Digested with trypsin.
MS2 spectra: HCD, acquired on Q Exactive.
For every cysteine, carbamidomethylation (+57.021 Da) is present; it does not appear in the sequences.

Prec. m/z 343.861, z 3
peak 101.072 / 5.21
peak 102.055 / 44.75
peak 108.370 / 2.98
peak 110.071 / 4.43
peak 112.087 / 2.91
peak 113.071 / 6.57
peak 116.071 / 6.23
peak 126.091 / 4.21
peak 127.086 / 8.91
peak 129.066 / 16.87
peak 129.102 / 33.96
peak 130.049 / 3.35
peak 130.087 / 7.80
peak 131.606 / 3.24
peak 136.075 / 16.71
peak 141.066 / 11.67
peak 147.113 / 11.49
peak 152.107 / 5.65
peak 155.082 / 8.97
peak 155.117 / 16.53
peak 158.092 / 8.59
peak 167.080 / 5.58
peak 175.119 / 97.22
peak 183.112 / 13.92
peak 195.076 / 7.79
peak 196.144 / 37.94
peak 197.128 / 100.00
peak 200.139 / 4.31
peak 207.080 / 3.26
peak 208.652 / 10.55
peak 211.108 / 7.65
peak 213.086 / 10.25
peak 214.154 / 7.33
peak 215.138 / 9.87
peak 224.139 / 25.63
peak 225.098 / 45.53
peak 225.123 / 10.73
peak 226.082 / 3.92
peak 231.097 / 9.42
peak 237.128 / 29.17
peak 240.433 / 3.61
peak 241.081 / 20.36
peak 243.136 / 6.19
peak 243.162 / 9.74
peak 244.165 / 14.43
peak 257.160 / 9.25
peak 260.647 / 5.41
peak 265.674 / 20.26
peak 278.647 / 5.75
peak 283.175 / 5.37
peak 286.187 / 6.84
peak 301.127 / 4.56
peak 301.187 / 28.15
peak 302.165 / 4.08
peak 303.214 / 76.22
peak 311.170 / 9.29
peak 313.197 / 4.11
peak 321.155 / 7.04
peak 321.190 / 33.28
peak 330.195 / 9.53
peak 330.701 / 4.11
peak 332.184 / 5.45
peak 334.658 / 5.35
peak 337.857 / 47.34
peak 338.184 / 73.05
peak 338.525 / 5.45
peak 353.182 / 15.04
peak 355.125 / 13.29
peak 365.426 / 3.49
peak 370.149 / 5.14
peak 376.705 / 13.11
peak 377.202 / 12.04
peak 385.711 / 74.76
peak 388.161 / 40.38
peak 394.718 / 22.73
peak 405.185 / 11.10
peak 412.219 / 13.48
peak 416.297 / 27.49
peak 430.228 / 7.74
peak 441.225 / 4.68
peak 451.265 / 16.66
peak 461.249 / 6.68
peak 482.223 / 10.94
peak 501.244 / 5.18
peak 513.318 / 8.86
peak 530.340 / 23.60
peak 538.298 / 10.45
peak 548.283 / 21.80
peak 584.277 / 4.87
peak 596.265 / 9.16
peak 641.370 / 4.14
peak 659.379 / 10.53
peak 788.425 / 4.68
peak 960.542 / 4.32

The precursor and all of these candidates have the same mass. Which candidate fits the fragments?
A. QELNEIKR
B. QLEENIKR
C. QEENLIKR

Choose B, QLEENIKR. b and y ions that find a matching peak: 7 for A, 10 for B and 5 for C.

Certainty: very high
Annotated peaks: 101.07 [a(1)], 102.06 [immonium E], 112.09 [immonium R-NH3], 158.09 [y(1)-NH3], 175.12 [y(1)], 200.14 [y(3)-NH3 2+], 208.65 [y(3) 2+], 214.15 [a(2)], 224.14 [b(2)-H2O], 225.12 [b(2)-NH3], 257.16 [y(4)-NH3 2+], 265.67 [y(4) 2+], 286.19 [y(2)-NH3], 303.21 [y(2)], 321.19 [y(5)-H2O 2+], 330.20 [y(5) 2+], 337.86 [parent-H2O 3+], 338.18 [parent-NH3 3+], 353.18 [b(3)-H2O], 385.71 [y(6)-H2O 2+], 394.72 [y(6) 2+], 416.30 [y(3)], 482.22 [b(4)-H2O], 513.32 [y(4)-NH3], 530.34 [y(4)], 596.27 [b(5)-H2O], 641.37 [y(5)-H2O], 659.38 [y(5)], 788.43 [y(6)]